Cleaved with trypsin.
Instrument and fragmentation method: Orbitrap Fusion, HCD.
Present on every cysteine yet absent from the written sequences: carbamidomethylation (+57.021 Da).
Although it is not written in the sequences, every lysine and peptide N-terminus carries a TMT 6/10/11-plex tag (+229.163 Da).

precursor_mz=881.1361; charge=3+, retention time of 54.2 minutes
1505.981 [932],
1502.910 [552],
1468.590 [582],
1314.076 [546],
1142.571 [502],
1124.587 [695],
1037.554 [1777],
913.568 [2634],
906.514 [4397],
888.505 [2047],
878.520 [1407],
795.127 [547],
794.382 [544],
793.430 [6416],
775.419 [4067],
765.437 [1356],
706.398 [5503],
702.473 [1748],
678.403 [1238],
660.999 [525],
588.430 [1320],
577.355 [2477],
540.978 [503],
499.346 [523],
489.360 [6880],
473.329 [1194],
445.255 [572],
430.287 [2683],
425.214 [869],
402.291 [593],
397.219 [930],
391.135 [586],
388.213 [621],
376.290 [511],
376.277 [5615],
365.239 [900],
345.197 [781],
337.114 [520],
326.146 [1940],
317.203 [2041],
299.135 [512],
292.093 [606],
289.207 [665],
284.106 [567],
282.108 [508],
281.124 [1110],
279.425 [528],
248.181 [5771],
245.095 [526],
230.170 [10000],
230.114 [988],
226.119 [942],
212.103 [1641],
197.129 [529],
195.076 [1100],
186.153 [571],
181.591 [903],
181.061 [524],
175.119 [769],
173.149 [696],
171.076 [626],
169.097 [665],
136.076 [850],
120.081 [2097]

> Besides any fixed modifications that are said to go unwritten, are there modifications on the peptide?
No modification to report.

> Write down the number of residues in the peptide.
It contains 20 residues.

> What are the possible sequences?
SLFESIMSTQSSSNPNNVLK (almost certain, 99%)

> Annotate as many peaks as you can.
immonium F 120.08
internal NP 212.10
internal TQ 230.11
cleaved tag 230.17
internal SNP-H2O 281.12
a1 289.21
internal SNP 299.14
b1 317.20
internal NPN 326.15
y1 376.28
a2 402.29
internal PNNV 425.21
b2 430.29
y2 489.36
b3 577.36
y3 588.43
a4 678.40
y4 702.47
b4 706.40
a5 765.44
b5-H2O 775.42
b5 793.43
a6 878.52
b6-H2O 888.51
b6 906.51
y6 913.57
b7 1037.55
b8 1124.59

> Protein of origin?
Phosphoribosylformylglycinamidine synthase (Pfas, D4AB17), residues 249 to 268.

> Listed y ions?
y1, y2, y3, y4 and y6.